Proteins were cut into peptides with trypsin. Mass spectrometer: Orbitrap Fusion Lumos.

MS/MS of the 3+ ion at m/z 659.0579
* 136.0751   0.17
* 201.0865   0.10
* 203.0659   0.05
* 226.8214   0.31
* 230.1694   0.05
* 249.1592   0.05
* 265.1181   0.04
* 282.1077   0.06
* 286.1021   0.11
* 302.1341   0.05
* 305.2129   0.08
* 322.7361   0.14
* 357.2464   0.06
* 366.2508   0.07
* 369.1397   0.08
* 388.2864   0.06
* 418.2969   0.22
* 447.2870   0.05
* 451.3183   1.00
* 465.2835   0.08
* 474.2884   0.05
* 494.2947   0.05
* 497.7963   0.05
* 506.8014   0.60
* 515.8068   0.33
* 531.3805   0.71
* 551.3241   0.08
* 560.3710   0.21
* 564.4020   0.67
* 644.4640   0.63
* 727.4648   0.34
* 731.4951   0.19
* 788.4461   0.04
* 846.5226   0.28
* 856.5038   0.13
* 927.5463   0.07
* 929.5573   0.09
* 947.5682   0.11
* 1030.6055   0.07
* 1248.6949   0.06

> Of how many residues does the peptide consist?
A total of 12 residues.

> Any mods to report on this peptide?
Modified: yes (a TMTpro tag on the N-terminus and a TMTpro tag on K12).

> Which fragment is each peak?
451.3183: y1+ | 564.4020: y2+ | 727.4648: y3+ | 856.5038: y4+ | 927.5463: y5+ | 418.2969: b1+ | 531.3805: b2+ | 644.4640: b3+ | 731.4951: b4+ | 846.5226: b5+ | 947.5682: b6+ | 1248.6949: b9+ | 929.5573: b6-H2O+ | 1030.6055: b7-H2O+ | 201.0865: int AE | 203.0659: int SD | 302.1341: int TAE | 136.0751: immonium Y | 305.2129: tag ion

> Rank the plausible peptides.
[TMTpro]-LIISDTTAEYLK[TMTpro]
Est. probability: 0.99